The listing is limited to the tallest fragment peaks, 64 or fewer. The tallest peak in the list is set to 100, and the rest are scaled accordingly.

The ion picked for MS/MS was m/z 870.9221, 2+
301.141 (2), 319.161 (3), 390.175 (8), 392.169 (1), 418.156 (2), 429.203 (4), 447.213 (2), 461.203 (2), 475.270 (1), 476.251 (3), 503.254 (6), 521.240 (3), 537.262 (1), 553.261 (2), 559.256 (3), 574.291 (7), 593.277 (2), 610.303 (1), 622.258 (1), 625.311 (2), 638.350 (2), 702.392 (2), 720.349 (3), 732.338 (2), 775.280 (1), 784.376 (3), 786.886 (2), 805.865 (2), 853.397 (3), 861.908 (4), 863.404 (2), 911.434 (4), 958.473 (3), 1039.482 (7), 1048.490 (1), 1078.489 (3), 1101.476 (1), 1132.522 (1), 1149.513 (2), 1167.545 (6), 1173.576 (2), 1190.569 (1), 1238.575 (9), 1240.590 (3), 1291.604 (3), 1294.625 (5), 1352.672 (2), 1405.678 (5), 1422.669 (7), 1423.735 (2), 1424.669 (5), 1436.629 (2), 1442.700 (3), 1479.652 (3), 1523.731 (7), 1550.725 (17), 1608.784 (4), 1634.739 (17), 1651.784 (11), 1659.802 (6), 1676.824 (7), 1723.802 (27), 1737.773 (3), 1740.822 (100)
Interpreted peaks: {"y(3) +QTA": 319.161, "y(4) +Q": 447.213, "y(8)": 911.434, "y(9) +Q": 1039.482, "y(10) +Q": 1167.545, "y(11) +A": 1238.575, "b(3) +LM(+15.99)E": 390.175, "b(4) +I": 503.254, "b(5) +A": 574.291, "b(8) +QQQ": 958.473, "b(11) +HAQ": 1294.625, "b(12) +Q": 1422.669, "b(13) +Q": 1550.725, "b(14) +T": 1651.784, "y(4)-H2O": 429.203, "y(13)-NH3++": 732.338, "y(14)-NH3++": 805.865, "b(6)-CH4SO": 638.350, "b(9)-NH3": 1078.489, "b(10)-NH3": 1149.513, "b(12)-NH3": 1405.678, "b(14)-NH3": 1634.739, "parent-H2O++": 861.908, "parent": 1740.822, "int(M(+15.99)EIA)": 461.203}
Assignment: LM(+15.99)EIAQQQHAQQQTA
How sure: very likely
Elemental formula: C71H117N23O26S
Explained intensity: 66%
Bonds covered: 10 of 14
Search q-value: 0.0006
Precursor neutral mass: 1739.830 Da
Termini: one end was not made by the enzyme
Order not fixed by the main ion series: L1-E3, H9-Q11

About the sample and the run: Digestion enzyme: trypsin. MS/MS acquired on timsTOF Pro.